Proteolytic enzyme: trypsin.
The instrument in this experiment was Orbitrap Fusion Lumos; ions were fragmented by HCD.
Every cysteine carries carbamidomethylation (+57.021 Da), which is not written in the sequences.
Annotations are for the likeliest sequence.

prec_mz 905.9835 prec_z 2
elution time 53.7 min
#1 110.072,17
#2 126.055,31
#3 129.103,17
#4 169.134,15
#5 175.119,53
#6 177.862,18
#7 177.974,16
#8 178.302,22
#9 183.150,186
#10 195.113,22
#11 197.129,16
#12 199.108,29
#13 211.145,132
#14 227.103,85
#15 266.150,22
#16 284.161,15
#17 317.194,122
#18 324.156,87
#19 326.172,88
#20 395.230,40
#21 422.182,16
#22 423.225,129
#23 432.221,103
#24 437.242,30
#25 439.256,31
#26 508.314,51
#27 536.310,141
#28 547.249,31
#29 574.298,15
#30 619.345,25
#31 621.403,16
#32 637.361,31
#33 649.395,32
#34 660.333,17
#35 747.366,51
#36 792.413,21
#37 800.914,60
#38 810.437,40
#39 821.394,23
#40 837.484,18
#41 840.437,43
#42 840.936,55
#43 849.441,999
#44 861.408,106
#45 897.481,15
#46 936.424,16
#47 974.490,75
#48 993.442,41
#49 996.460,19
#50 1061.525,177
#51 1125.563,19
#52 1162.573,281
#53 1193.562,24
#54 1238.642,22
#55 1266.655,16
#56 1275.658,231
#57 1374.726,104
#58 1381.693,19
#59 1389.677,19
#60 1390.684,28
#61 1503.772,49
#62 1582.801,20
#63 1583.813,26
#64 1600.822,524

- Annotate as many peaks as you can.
    175.119 y1
  183.150 a2
  195.113 int(PP)
  199.108 int(PE-28)
  211.145 b2
  227.103 int(PE)
  317.194 y3
  324.156 int(PPE)
  326.172 int(PEV)
  423.225 int(PPEV)
  432.221 y4
  437.242 b4
  439.256 int(PEVL)
  508.314 a5
  536.310 b5
  547.249 y5
  621.403 a6
  637.361 int(PPEVLT)
  649.395 b6
  660.333 y6
  747.366 y7
  800.914 y15(2+)
  840.437 y16-18(2+)
  840.936 y16-17(2+)
  849.441 y16(2+)
  861.408 y8
  974.490 y9
  1061.525 y10
  1162.573 y11
  1275.658 y12
  1374.726 y13
  1503.772 y14
  1582.801 y15-18
  1583.813 y15-18 isotope
  1600.822 y15

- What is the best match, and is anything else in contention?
  IPPEVLTSLNSIDDAAR [99%]